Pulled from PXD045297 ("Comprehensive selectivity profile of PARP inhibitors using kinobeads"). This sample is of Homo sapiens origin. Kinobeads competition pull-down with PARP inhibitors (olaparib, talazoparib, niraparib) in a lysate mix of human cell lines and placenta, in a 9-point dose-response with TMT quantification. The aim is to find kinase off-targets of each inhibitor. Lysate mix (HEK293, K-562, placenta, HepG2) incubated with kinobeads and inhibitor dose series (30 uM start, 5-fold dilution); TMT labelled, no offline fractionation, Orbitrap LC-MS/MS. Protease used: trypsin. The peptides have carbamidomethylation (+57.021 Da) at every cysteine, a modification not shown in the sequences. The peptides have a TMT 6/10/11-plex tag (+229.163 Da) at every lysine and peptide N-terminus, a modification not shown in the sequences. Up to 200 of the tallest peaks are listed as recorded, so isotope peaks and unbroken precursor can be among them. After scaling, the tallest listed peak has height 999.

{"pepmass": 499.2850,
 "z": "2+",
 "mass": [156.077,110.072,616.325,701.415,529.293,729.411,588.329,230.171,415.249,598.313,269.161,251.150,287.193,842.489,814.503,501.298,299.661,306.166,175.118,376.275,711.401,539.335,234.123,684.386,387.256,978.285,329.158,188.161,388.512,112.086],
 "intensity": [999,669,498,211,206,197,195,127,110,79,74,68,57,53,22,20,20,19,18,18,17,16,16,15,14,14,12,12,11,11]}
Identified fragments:
156.077: y1
269.161: y2
287.193: b1
415.249: b2
529.293: b3
616.325: b4
729.411: b5
842.489: b6
251.150: y2-18
598.313: b4-18
711.401: b5-18
387.256: a2
501.298: a3
588.329: a4
701.415: a5
814.503: a6
110.072: imm. H
230.171: intact tag
Suggested sequence: GQNSLLH
P(correct): 0.99
Mods: only the fixed ones
Molecular formula: C40[13C]4H73N12[15N]O13
Theoretical neutral mass: 996.5555 Da
Explained intensity: 95%
Bond coverage: 6 of 6
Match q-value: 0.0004
From protein: Isochorismatase domain-containing protein 2 (ISOC2, Q96AB3)
Residues: 199-205
Neutral mass: 996.555 Da
Specificity: one end was not made by the enzyme